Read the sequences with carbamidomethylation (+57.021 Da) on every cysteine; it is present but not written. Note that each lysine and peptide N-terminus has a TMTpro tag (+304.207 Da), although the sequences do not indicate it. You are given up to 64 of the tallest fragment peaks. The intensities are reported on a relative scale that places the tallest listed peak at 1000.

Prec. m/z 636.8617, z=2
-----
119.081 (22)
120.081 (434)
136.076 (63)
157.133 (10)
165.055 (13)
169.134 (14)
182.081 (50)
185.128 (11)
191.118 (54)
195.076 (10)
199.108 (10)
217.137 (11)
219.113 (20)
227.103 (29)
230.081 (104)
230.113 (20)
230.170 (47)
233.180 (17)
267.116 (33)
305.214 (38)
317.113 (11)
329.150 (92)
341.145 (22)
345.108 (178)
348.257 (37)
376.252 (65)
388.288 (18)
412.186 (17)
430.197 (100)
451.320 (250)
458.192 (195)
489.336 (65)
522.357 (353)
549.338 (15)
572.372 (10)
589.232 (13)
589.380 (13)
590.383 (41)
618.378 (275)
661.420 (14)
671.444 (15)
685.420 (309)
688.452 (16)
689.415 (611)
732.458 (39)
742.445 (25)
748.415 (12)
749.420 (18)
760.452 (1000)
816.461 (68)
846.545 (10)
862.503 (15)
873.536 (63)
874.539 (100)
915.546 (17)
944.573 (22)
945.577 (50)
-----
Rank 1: ALEAALAFY (99%)
Modifications: only the fixed ones
Chemical formula: C55[13C]7H94N10[15N]2O16
Theoretical neutral mass: 1271.7086 Da
Precursor mass error: +0.2 ppm
Bonds covered: 8 of 8
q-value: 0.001
Protein match: Spectrin beta chain, non-erythrocytic 2 (Sptbn2, Q9QWN8)
Position in protein: 847-855
Species: Rattus norvegicus
Measured neutral mass: 1271.709 Da
Order not shown by the fragments: none
Interpreted peaks:
F immonium 120.081
Y immonium 136.076
int(AL-CO) 157.133
y1 182.081
int(AL) 185.128
int(AF-CO) 191.118
int(AF) 219.113
tag ion 305.214
y2 329.150
a1 348.257
b1 376.252
b2 489.336
a3 590.383
b3 618.378
a4 661.420
b4 689.415
a5 732.458
b5-H2O 742.445
b5 760.452
b6 873.536
b7 944.573

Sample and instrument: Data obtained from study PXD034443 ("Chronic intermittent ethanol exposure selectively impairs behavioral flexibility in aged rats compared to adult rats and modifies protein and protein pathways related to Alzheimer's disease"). Organism: Rattus norvegicus. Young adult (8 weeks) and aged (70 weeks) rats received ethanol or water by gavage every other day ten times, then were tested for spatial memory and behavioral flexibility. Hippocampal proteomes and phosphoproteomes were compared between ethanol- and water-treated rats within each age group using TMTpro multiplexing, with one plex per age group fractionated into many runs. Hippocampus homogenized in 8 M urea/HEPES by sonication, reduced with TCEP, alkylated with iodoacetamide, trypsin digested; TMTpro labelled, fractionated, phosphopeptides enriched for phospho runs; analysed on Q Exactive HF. Sample conditions: material: hippocampus; time: aged (70 weeks old at start); tmt mix: ethanol gavage and water gavage rats; fraction: 7. Enzyme: trypsin. MS used: Q Exactive HF.